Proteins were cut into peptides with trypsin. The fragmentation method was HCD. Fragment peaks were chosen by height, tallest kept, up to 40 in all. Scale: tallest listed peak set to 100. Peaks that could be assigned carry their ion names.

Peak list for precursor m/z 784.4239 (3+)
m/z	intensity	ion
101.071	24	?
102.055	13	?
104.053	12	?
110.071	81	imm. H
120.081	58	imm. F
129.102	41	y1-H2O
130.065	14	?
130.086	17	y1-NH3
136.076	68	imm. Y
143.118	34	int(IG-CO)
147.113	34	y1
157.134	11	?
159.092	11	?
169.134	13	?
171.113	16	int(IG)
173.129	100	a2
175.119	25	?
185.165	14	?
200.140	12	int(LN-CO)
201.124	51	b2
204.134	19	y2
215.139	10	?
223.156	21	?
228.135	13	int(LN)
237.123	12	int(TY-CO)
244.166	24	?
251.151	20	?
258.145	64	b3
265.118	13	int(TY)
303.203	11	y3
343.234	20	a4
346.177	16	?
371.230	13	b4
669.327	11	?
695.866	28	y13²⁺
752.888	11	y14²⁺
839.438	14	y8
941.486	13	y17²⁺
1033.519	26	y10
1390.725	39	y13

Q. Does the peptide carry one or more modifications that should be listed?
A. Modifications to report: none.

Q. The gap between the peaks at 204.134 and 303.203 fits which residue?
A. Peak-to-peak difference 99.069; matches valine (V), residue mass 99.068.

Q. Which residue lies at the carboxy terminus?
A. It is lysine (K).

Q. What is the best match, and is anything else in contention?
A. SIGIVTYLNPFIGHHNGDIVGK
P(correct): 0.99